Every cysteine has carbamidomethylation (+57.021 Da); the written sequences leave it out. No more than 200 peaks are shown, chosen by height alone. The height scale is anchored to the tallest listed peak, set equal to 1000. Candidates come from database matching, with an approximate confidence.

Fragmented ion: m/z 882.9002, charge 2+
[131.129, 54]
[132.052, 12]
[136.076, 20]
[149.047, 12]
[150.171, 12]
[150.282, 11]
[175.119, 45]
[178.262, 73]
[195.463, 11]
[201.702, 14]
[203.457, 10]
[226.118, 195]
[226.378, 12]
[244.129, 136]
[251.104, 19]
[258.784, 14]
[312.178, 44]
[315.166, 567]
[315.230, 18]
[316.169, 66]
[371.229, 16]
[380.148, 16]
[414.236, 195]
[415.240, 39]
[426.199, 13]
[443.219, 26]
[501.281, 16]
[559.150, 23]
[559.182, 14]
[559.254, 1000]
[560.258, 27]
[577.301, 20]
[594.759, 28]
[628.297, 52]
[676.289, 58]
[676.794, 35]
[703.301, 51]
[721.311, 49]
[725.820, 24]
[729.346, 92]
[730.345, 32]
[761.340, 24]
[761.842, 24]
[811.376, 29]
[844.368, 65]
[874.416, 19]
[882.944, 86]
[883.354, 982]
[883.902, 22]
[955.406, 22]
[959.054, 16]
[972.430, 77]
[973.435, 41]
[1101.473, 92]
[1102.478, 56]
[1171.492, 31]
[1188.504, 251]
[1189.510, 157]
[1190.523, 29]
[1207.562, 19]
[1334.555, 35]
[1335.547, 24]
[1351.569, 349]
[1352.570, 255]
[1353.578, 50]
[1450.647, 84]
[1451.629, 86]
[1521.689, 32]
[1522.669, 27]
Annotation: y1 +R = 175.12, y2 +H = 312.18, y3 +M = 443.22, y5 +GQ = 628.30, y6 +T = 729.35, y7 +D = 844.37, y8 +Q = 972.43, y9 +E = 1101.47, y10 +S = 1188.50, y10++ = 594.76, y11 +Y = 1351.57, y11++ = 676.29, y12 +V = 1450.65, y12++ = 725.82, y13 +A = 1521.69, y13++ = 761.34, b2 +(carb)-TV = 244.13, b3 +A = 315.17, b4 +V = 414.24, b5 +Y = 577.30, y8-NH3 = 955.41, y10-NH3 = 1171.49, y11-NH3 = 1334.56, b2-H2O = 226.12, int. YS = 251.10, int. YSE = 380.15, immonium Y = 136.08, b3 13C = 316.17, b4 13C = 415.24, y11++ 13C = 676.79, y6 13C = 730.35, y13++ 13C = 761.84, y8 13C = 973.44, y9 13C = 1102.48, y10 13C = 1189.51, y10 13C2 = 1190.52, y11 13C = 1352.57, y11 13C2 = 1353.58
Candidate: (carb)-TVAVYSEQDTGQMHR
ID confidence: fairly high
Modifications: carbamylation on the N-terminus; Formula: C72H113N23O27S; Calculated mass: 1763.7897 Da; Matched intensity: 55%; Backbone bonds with an ion: 12 of 14; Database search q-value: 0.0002; Neutral mass: 1763.786 Da

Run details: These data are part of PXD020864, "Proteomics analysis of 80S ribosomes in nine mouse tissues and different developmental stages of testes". This one is from Mus musculus. Experimental condition: material: kidney; time: adult; extract: 80S ribosome (monosome) proteins. Digestion: trypsin. Instrument used: Orbitrap Fusion Lumos. Fragmentation used: HCD.